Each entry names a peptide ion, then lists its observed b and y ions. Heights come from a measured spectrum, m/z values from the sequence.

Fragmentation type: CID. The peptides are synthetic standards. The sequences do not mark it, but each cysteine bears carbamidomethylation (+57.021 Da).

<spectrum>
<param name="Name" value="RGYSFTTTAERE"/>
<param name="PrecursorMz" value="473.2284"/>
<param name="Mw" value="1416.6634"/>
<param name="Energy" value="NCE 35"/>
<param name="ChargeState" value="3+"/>
<mz_values>148.060 189.100 217.106 252.624 303.148 304.162 306.150 353.672 356.674 377.193 404.196 407.198 433.204 457.722 464.225 477.730 493.241 504.241 521.246 557.762 605.289 611.294 631.288 635.812 706.337 712.341 807.384 813.389 914.437 985.474 1041.485</mz_values>
<intensity_values>6 1 1 5 30 10 2 46 35 1 22 11 88 26 7 1 38 100 1 10 61 23 1 51 25 30 3 16 3 1 1</intensity_values>
<annotation>"y1" "b3(2+)" "y3(2+)" "y4(2+)" "y5(2+)" "y2" "b5(2+)" "y6(2+)" "b6(2+)" "b3" "y7(2+)" "b7(2+)" "y3" "b8(2+)" "b4" "y8(2+)" "b9(2+)" "y4" "y9(2+)" "b10(2+)" "y5" "b5" "y11(2+)" "b11(2+)" "y6" "b6" "y7" "b7" "b8" "b9" "y9"</annotation>
</spectrum>

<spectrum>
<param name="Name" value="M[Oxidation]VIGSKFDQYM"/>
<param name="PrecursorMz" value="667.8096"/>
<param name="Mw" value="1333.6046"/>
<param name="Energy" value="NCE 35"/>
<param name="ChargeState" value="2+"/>
<mz_values>247.111 313.122 360.195 390.210 416.189 417.217 441.180 488.216 504.249 511.752 544.758 556.207 593.284 632.344 703.276 779.412 831.371 894.439 918.403 975.424 1022.498 1088.508 1185.561 1187.577</mz_values>
<intensity_values>14 26 38 4 2 4 6 2 9 8 8 5 100 19 11 8 9 15 11 74 59 49 7 2</intensity_values>
<annotation>"b2" "y2" "b3" "b7(2+)" "y6(2+)" "b4" "y3" "y8(2+)" "b5" "b9(2+)" "y9(2+)" "y4" "b10(2+)" "b6" "y5" "b7" "y6" "b8" "y7" "y8" "b9" "y9" "b10" "y10"</annotation>
</spectrum>

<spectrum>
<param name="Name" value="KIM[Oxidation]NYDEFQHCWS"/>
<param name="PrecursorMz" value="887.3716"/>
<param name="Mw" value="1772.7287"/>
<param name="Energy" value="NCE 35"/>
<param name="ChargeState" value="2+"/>
<mz_values>292.129 389.222 391.181 432.677 452.160 497.198 503.265 529.237 589.219 593.266 636.243 661.795 666.328 693.264 717.277 741.811 766.782 781.355 823.324 834.850 864.346</mz_values>
<intensity_values>1 2 1 1 10 1 1 1 26 1 1 22 5 1 12 88 3 29 9 100 17</intensity_values>
<annotation>"y2" "b3" "b6(2+)" "y6(2+)" "y3" "y7(2+)" "b4" "b8(2+)" "y4" "b9(2+)" "y9(2+)" "b10(2+)" "b5" "y10(2+)" "y5" "b11(2+)" "y11(2+)" "b6" "y12(2+)" "b12(2+)" "y6"</annotation>
</spectrum>

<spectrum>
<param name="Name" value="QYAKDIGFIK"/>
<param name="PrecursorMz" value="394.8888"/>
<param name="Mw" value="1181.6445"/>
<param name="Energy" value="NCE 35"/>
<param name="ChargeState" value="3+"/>
<mz_values>147.113 204.136 232.647 246.134 260.197 289.189 292.129 303.648 346.703 360.190 363.166 407.265 410.750 446.269 462.235 464.287 491.261 518.777 527.800 577.371 606.288 692.398 719.372 776.394 820.493 923.462</mz_values>
<intensity_values>7 1 6 2 5 5 2 1 13 4 1 9 14 22 1 100 2 16 6 15 2 6 1 1 1 1</intensity_values>
<annotation>"y1" "y3(2+)" "y4(2+)" "b4(2+)" "y2" "y5(2+)" "b2" "b5(2+)" "y6(2+)" "b6(2+)" "b3" "y3" "y7(2+)" "y8(2+)" "b8(2+)" "y4" "b4" "b9(2+)" "y9(2+)" "y5" "b5" "y6" "b6" "b7" "y7" "b8"</annotation>
</spectrum>

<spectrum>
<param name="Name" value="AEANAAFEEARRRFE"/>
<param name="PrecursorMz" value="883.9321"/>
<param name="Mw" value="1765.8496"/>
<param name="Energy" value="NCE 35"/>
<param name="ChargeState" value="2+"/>
<mz_values>272.124 295.129 386.167 451.230 457.204 482.260 528.241 546.781 580.770 607.331 620.315 655.834 658.821 675.310 691.352 736.871 748.374 783.892 804.352 810.406 834.469 848.414 933.395 963.512 1004.432 1092.554 1160.533 1239.623 1310.660 1316.634</mz_values>
<intensity_values>1 1 1 8 1 4 2 1 1 5 2 2 4 1 5 100 2 74 4 71 12 2 2 6 1 1 7 1 1 8</intensity_values>
<annotation>"b3" "y2" "b4" "y3" "b5" "y7(2+)" "b6" "y8(2+)" "b11(2+)" "y4" "y9(2+)" "y10(2+)" "b12(2+)" "b7" "y11(2+)" "b13(2+)" "y12(2+)" "y13(2+)" "b8" "b14(2+)" "y6" "y14(2+)" "b9" "y7" "b10" "y8" "b11" "y9" "y10" "b12"</annotation>
</spectrum>

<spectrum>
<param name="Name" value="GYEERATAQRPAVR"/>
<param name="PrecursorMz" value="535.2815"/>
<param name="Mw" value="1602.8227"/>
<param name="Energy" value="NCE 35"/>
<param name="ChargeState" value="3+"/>
<mz_values>173.116 175.119 221.092 221.642 274.187 299.693 318.143 345.224 350.135 353.661 399.241 442.277 449.764 479.177 485.283 563.334 581.784 598.378 627.855 630.310 635.278 665.829 692.376 706.315 715.363 726.437 797.474 807.363 878.400 898.522 969.559 1006.459 1162.560 1330.650</mz_values>
<intensity_values>1 24 20 20 3 5 1 5 4 1 14 100 22 5 34 5 44 10 2 5 10 25 12 11 88 2 2 8 10 1 1 7 1 1</intensity_values>
<annotation>"y3(2+)" "y1" "b2" "y4(2+)" "y2" "y5(2+)" "b5(2+)" "y3" "b3" "b6(2+)" "y7(2+)" "y4" "y8(2+)" "b4" "y9(2+)" "y10(2+)" "b10(2+)" "y5" "y11(2+)" "b11(2+)" "b5" "b12(2+)" "y12(2+)" "b6" "b13(2+)" "y6" "y7" "b7" "b8" "y8" "y9" "b9" "b10" "b12"</annotation>
</spectrum>

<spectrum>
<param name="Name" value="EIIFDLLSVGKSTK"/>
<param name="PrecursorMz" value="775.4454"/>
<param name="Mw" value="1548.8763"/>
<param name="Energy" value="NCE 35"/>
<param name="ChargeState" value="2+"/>
<mz_values>243.134 248.160 335.193 353.708 356.218 410.250 463.287 466.792 503.286 520.309 524.306 597.840 608.353 618.313 619.377 651.869 654.382 702.393 706.409 710.924 731.397 819.493 844.482 931.513 932.578 1030.582 1047.604 1087.603 1194.673 1215.698 1302.730 1307.757 1403.778 1420.841</mz_values>
<intensity_values>9 2 16 1 10 1 8 4 3 44 8 35 1 17 30 1 100 1 92 15 28 62 15 6 54 5 56 2 64 2 4 19 6 1</intensity_values>
<annotation>"b2" "y2" "y3" "y7(2+)" "b3" "y8(2+)" "y4" "y9(2+)" "b4" "y5" "y10(2+)" "y11(2+)" "b11(2+)" "b5" "y6" "b12(2+)" "y12(2+)" "b13(2+)" "y7" "y13(2+)" "b6" "y8" "b7" "b8" "y9" "b9" "y10" "b10" "y11" "b11" "b12" "y12" "b13" "y13"</annotation>
</spectrum>

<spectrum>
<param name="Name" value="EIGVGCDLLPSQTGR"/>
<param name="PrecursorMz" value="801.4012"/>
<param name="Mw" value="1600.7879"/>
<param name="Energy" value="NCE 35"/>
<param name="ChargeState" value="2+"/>
<mz_values>232.140 243.134 300.155 333.188 399.224 436.253 456.245 461.247 548.279 573.782 602.293 616.276 645.331 651.827 680.338 731.303 736.880 758.416 844.387 871.500 957.471 986.527 1054.524 1141.556 1146.557 1203.579 1269.614 1302.647 1359.669 1370.662 1427.683</mz_values>
<intensity_values>1 1 1 3 1 1 1 1 2 1 2 1 100 1 11 2 1 15 5 4 28 4 1 1 3 12 1 1 1 1 1</intensity_values>
<annotation>"y2" "b2" "b3" "y3" "b4" "y8(2+)" "b5" "y4" "y5" "y10(2+)" "y11(2+)" "b6" "y6" "y12(2+)" "y13(2+)" "b7" "y14(2+)" "y7" "b8" "y8" "b9" "y9" "b10" "b11" "y10" "y11" "b12" "y12" "y13" "b13" "b14"</annotation>
</spectrum>

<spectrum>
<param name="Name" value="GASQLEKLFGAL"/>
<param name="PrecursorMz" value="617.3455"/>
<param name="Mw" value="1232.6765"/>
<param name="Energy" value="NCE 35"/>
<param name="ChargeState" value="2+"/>
<mz_values>203.139 216.098 260.160 344.156 389.229 407.229 414.235 445.771 457.241 487.769 509.800 516.280 520.313 551.798 553.316 586.283 648.408 714.378 777.451 827.462 890.535 974.531 1018.593 1031.552 1102.589 1105.625</mz_values>
<intensity_values>4 3 12 2 3 18 1 1 10 6 4 10 6 100 14 15 13 7 28 31 13 70 1 11 7 1</intensity_values>
<annotation>"y2" "b3" "y3" "b4" "y7(2+)" "y4" "b8(2+)" "y8(2+)" "b5" "b9(2+)" "y9(2+)" "b10(2+)" "y5" "b11(2+)" "y10(2+)" "b6" "y6" "b7" "y7" "b8" "y8" "b9" "y9" "b10" "b11" "y10"</annotation>
</spectrum>

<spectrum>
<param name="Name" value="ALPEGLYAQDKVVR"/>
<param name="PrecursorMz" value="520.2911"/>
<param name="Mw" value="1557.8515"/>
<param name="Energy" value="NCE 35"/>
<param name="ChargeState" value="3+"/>
<mz_values>175.119 185.128 187.132 251.179 274.187 282.181 308.692 372.722 373.256 408.240 411.224 468.245 489.772 501.351 546.314 574.825 581.329 616.378 639.346 643.343 687.872 744.393 744.414 744.436 815.430 815.473 943.488 978.537 1148.642</mz_values>
<intensity_values>1 9 1 1 1 1 1 1 1 1 1 1 2 1 1 5 1 1 3 1 100 1 1 1 1 1 1 1 1</intensity_values>
<annotation>"y1" "b2" "y3(2+)" "y4(2+)" "y2" "b3" "y5(2+)" "y6(2+)" "y3" "y7(2+)" "b4" "b5" "y8(2+)" "y4" "y9(2+)" "y10(2+)" "b6" "y5" "y11(2+)" "b12(2+)" "y12(2+)" "b7" "y13(2+)" "y6" "b8" "y7" "b9" "y8" "y10"</annotation>
</spectrum>

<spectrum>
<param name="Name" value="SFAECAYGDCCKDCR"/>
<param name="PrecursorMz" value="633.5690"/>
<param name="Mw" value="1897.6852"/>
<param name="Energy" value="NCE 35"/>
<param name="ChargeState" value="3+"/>
<mz_values>225.592 235.108 289.639 306.145 335.150 435.187 449.670 450.177 507.184 535.694 578.271 595.218 617.226 652.744 666.255 725.265 732.760 738.302 782.779 797.281 829.319 832.800 886.340 898.333 906.334 1001.367 1013.360 1070.381 1321.428</mz_values>
<intensity_values>1 8 1 4 4 3 3 3 2 12 1 2 12 10 1 1 27 1 6 28 2 100 1 1 1 1 1 1 1</intensity_values>
<annotation>"y3(2+)" "b2" "y4(2+)" "b3" "y2" "b4" "y6(2+)" "y3" "y7(2+)" "y8(2+)" "y4" "b5" "y9(2+)" "y10(2+)" "b6" "b12(2+)" "y11(2+)" "y5" "b13(2+)" "y12(2+)" "b7" "y13(2+)" "b8" "y6" "y14(2+)" "b9" "y7" "y8" "b11"</annotation>
</spectrum>

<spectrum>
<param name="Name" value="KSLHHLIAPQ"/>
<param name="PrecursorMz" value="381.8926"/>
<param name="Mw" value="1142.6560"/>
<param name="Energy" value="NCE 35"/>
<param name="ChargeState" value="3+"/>
<mz_values>147.076 165.113 216.134 244.129 302.172 315.166 329.218 358.714 408.230 415.256 428.250 450.774 464.772 466.277 499.301 508.288 541.334 603.336 678.393 716.420 829.504 900.541</mz_values>
<intensity_values>4 1 1 27 2 4 2 5 9 16 1 100 1 1 32 47 1 1 1 1 1 1</intensity_values>
<annotation>"y1" "b3(2+)" "b2" "y2" "b5(2+)" "y3" "b3" "b6(2+)" "y7(2+)" "b7(2+)" "y4" "b8(2+)" "y8(2+)" "b4" "b9(2+)" "y9(2+)" "y5" "b5" "y6" "b6" "b7" "b8"</annotation>
</spectrum>

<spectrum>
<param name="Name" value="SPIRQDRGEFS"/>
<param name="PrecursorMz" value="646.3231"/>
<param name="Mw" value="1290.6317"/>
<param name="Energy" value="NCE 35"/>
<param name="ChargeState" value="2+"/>
<mz_values>185.092 253.118 291.672 298.145 298.176 349.185 382.161 427.236 439.182 454.277 455.746 497.739 520.268 554.281 582.336 593.802 595.283 602.807 697.363 710.310 838.369 853.464 910.485 994.470 1039.528 1107.554 1186.596 1204.607</mz_values>
<intensity_values>1 7 1 3 3 1 1 19 1 14 9 18 100 8 8 56 86 83 94 9 19 1 1 3 1 1 1 1</intensity_values>
<annotation>"b2" "y2" "b5(2+)" "y5(2+)" "b3" "b6(2+)" "y3" "b7(2+)" "y4" "b4" "b8(2+)" "y8(2+)" "b9(2+)" "y9(2+)" "b5" "b10(2+)" "y5" "y10(2+)" "b6" "y6" "y7" "b7" "b8" "y8" "b9" "y9" "b10" "y10"</annotation>
</spectrum>

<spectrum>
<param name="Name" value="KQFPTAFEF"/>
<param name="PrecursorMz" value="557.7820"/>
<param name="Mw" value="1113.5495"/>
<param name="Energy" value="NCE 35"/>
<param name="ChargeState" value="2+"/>
<mz_values>166.086 251.145 257.161 295.129 337.187 404.229 410.721 442.197 475.243 501.282 513.234 602.330 614.282 673.367 711.335 820.435 858.403 949.478 986.462</mz_values>
<intensity_values>19 1 6 25 2 75 14 27 61 10 10 14 4 53 88 88 25 100 1</intensity_values>
<annotation>"y1" "b4(2+)" "b2" "y2" "b6(2+)" "b3" "b7(2+)" "y3" "b8(2+)" "b4" "y4" "b5" "y5" "b6" "y6" "b7" "y7" "b8" "y8"</annotation>
</spectrum>